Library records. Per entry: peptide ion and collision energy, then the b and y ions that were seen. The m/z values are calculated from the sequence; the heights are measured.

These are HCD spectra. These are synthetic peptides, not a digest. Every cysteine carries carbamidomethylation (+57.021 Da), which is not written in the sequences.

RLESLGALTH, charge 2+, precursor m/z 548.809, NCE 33
156.077 999 y1
257.124 290 y2
364.208 20 b7++
370.208 30 y3
399.235 20 b3
471.274 40 b9++
486.267 20 b4
498.267 20 y5
599.351 10 b5
656.373 100 b6
727.410 290 b7
827.426 10 y8
840.494 280 b8
941.541 310 b9

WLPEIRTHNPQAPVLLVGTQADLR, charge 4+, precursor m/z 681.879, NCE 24
175.119 39 y1
288.203 156 y2
300.171 117 b2
301.666 39 y5++
352.190 52 y6++
380.701 26 y7++
403.230 52 y3
430.235 91 y8++
474.267 143 y4
481.921 13 b12+++
486.777 13 y9++
514.272 13 b13+++
547.295 26 b14+++
574.304 26 b9++
584.990 65 b15+++
602.326 156 y5
622.684 52 b16+++
655.707 39 b17+++
686.860 13 b11++
703.373 208 y6
708.397 26 b19+++
722.378 117 b12++
760.395 804 y7
809.115 26 y22+++
820.439 454 b14++
859.463 285 y8
876.981 999 b15++
933.523 843 b16++
972.547 52 y9
983.057 156 b17++
1011.568 78 b18++
1033.558 13 b8
1147.601 26 b9

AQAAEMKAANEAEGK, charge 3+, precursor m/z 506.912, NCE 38
147.113 210 y1
200.103 999 b2
204.134 849 y2
271.140 210 b3
333.177 290 y3
342.177 10 b4
404.214 320 y4
459.238 170 y9++
524.758 130 y10++
533.257 150 y5
558.261 10 b11++
589.280 50 y11++
624.798 80 y12++
647.299 230 y6
660.317 130 y13++
718.337 390 y7
789.374 779 y8
917.469 310 y9
1048.509 110 y10
1177.552 30 y11

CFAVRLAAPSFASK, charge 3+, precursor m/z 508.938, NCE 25
147.113 30 y1
234.145 40 y2
305.182 20 y3
308.106 90 b2
317.660 30 b5++
318.671 200 y6++
354.190 30 y7++
374.202 50 b6++
379.143 50 b3
409.721 100 b7++
445.239 60 b8++
452.250 20 y4
524.301 60 y10++
539.282 40 y5
573.835 160 y11++
609.354 999 y12++
634.313 10 b5
636.335 250 y6
682.888 230 y13++
707.372 80 y7
747.397 10 b6
778.409 20 y8
818.434 30 b7
889.471 60 b8